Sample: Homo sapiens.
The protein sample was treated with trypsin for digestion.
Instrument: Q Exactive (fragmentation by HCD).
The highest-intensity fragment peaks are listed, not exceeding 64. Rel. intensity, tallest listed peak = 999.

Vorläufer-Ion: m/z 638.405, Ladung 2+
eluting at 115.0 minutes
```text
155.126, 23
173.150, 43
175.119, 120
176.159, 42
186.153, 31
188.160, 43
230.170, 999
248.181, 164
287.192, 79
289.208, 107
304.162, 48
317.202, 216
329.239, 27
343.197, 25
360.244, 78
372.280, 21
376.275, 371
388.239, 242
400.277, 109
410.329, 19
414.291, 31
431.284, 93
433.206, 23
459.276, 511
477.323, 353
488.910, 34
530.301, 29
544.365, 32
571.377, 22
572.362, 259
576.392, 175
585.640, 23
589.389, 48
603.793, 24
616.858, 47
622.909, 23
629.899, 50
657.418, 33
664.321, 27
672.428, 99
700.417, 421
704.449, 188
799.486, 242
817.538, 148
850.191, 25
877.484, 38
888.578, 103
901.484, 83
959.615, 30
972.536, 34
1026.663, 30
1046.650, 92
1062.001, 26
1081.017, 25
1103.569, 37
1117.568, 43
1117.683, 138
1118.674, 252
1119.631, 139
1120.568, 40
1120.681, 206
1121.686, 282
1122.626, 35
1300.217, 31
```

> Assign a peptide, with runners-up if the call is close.
(tmt)-SAALQVTK(tmt) (prob. 0.99)

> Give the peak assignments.
whole tag 230.170
a1 289.208
b1 317.202
a2 360.244
y1 376.275
b2 388.239
a3 431.284
b3 459.276
y2 477.323
a4 544.365
b4 572.362
y3 576.392
a5 672.428
b5 700.417
y4 704.449
b6 799.486
y5 817.538
y6 888.578
y7 959.615

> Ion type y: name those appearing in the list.
y1, y2, y3, y4, y5, y6 and y7.

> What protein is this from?
Proline-rich protein PRCC (PRCC, Q92733), residues 251 to 258.

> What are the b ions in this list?
b1, b2, b3, b4, b5 and b6.

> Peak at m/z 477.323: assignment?
Assignment for m/z 477.323: y2, i.e. the last 2 residues (TK), charge 1+.